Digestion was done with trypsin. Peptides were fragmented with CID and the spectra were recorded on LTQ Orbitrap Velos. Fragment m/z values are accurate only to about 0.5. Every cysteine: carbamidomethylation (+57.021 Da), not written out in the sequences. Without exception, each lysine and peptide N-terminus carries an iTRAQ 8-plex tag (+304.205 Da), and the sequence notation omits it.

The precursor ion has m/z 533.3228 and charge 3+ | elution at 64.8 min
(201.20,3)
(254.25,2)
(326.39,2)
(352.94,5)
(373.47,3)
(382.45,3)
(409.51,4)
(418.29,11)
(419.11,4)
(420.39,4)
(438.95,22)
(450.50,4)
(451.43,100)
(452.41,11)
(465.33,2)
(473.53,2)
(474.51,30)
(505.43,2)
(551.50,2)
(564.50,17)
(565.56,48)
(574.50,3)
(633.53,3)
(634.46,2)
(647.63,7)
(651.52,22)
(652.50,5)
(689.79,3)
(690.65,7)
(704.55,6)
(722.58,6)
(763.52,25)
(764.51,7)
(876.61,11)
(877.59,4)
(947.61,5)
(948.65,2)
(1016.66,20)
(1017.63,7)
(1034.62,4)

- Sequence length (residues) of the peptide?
  9 amino acid residues.

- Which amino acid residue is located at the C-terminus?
  Residue: lysine (K).

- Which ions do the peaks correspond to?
  451.43 y1 +K, 564.50 y2 +L, 651.52 y3 +S, 326.39 y3++, 722.58 y4 +A, 763.52 b4, 382.45 b4++, 876.61 b5 +I, 438.95 b5++, 947.61 b6 +A, 474.51 b6++, 1034.62 b7 +S, 574.50 b8++ +L, 633.53 y3-H2O, 704.55 y4-H2O, 352.94 y4-H2O++, 409.51 y5-H2O++, 373.47 b4-H2O++, 465.33 b6-H2O++, 1016.66 b7-H2O, 565.56 b8-H2O++, 505.43 a2, 418.29 b1 or y5++, 452.41 y1 13C, 652.50 y3 13C, 764.51 b4 13C, 877.59 b5 13C, 948.65 b6 13C, 1017.63 b7-H2O 13C

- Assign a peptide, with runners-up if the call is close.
  IDTEIASLK (prob. 99%)

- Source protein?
  Coiled-coil domain-containing protein 90B, mitochondrial (Ccdc90b, Q4V897, Rattus norvegicus), residues 213 to 221 (not unique: other genes encoding it, 1).